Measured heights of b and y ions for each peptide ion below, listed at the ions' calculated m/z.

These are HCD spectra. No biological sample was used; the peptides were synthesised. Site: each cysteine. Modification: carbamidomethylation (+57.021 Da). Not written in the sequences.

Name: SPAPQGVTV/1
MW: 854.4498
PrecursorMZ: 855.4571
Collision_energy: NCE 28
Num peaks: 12
185.0921 23 b2
219.1339 13 y2
256.1292 42 b3
353.1819 33 b4
375.2238 7 y4
481.2405 117 b5
538.2620 90 b6
600.3351 999 y6
637.3304 464 b7
671.3723 149 y7
738.3781 107 b8
768.4250 38 y8

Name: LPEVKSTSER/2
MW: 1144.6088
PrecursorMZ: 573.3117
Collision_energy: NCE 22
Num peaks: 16
175.1190 60 y1
211.1441 82 b2
340.1867 133 b3
403.7220 30 y7²⁺
439.2551 132 b4
468.2433 293 y8²⁺
492.2412 25 y4
516.7697 999 y9²⁺
567.3501 118 b5
579.2733 269 y5
654.3821 25 b6
707.3682 192 y6
806.4366 129 y7
935.4792 106 y8
971.5044 44 b9
1032.5320 24 y9

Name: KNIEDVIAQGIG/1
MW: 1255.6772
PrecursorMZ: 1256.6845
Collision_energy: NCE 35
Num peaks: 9
243.1452 255 b2
356.2292 361 b3
374.2034 115 y4
485.2718 399 b4
600.2988 924 b5
699.3672 999 b6
812.4512 632 b7
883.4883 205 b8
1011.5469 67 b9

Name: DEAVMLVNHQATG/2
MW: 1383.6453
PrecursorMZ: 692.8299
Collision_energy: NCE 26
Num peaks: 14
177.0870 269 y2
245.0768 546 b2
316.1139 999 b3
415.1823 375 b4
505.2422 76 b9²⁺
513.2416 118 y5
546.2228 137 b5
570.7952 62 y11²⁺
627.2845 256 y6
726.3529 189 y7
839.4370 236 y8
970.4775 403 y9
1137.5358 77 b10
1208.5729 160 b11

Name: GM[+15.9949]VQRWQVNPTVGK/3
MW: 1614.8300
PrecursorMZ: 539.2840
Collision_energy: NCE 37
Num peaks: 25
147.1128 245 y1
204.1343 999 y2
205.0641 993 b2
251.1552 103 y5²⁺
294.6497 22 b5²⁺
303.2027 537 y3
304.1326 124 b3
387.6894 39 b6²⁺
404.2504 168 y4
432.1911 13 b4
451.7187 48 b7²⁺
501.3031 897 y5
588.2922 129 b5
592.8304 124 y10²⁺
615.3461 315 y6
656.8597 218 y11²⁺
706.3939 363 y12²⁺
714.4145 176 y7
774.3716 115 b6
842.4730 26 y8
902.4301 143 b7
1001.4985 29 b8
1028.5524 23 y9
1115.5415 16 b9
1184.6534 15 y10

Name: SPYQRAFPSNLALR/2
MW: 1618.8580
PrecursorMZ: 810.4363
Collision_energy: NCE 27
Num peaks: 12
175.1190 999 y1
574.7778 343 b10²⁺
632.3151 476 b5
666.8384 339 b12²⁺
718.3939 205 y12²⁺
723.3804 234 b13²⁺
770.4519 630 y7
850.4206 596 b7
917.5203 325 y8
988.5574 633 y9
1332.6696 263 b12
1445.7535 523 b13

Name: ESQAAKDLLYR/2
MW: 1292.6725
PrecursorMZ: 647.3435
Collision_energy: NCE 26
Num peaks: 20
175.1190 220 y1
217.0819 41 b2
338.1823 165 y2
345.1405 213 b3
416.1776 301 b4
439.7584 45 y7²⁺
451.2664 141 y3
475.2769 111 y8²⁺
487.2147 198 b5
539.3062 531 y9²⁺
564.3504 456 y4
582.8222 951 y10²⁺
679.3774 666 y5
730.3366 252 b7
807.4723 836 y6
878.5094 999 y7
949.5466 839 y8
956.5048 82 b9
1077.6051 116 y9
1119.5681 82 b10

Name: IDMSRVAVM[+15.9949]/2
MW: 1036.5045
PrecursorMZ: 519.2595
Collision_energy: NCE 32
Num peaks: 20
166.0532 861 y1
229.1183 430 b2
265.1216 264 y2
302.1496 4 b5²⁺
336.1588 34 y3
351.6838 15 b6²⁺
360.1588 11 b3
387.2024 28 b7²⁺
405.2040 28 y7²⁺
435.2272 21 y4
436.7366 4 b8²⁺
447.1908 5 b4
591.3283 72 y5
603.2919 119 b5
678.3604 384 y6
702.3604 100 b6
773.3975 430 b7
809.4008 896 y7
872.4658 510 b8
924.4277 999 y8

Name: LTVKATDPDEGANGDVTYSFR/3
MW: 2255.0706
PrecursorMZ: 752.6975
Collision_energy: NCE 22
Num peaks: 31
175.1190 199 y1
215.1390 279 b2
322.1874 116 y2
409.2194 373 y3
471.2505 447 b9²⁺
529.7487 177 y9²⁺
535.7719 298 b10²⁺
564.2826 800 b11²⁺
565.2673 171 y10²⁺
572.2827 399 y4
593.7780 206 y11²⁺
599.8011 284 b12²⁺
656.8226 319 b13²⁺
658.2993 89 y12²⁺
673.3304 999 y5
685.3333 298 b14²⁺
729.4141 655 b7
742.8468 272 b15²⁺
764.3392 228 y14²⁺
772.3988 418 y6
792.3810 273 b16²⁺
842.9048 107 b17²⁺
887.4258 346 y7
924.4365 111 b18²⁺
941.4938 260 b9
944.4472 678 y8
1041.4867 215 b20²⁺
1058.4901 581 y9
1070.5364 234 b10
1186.5487 190 y11
1198.5950 168 b12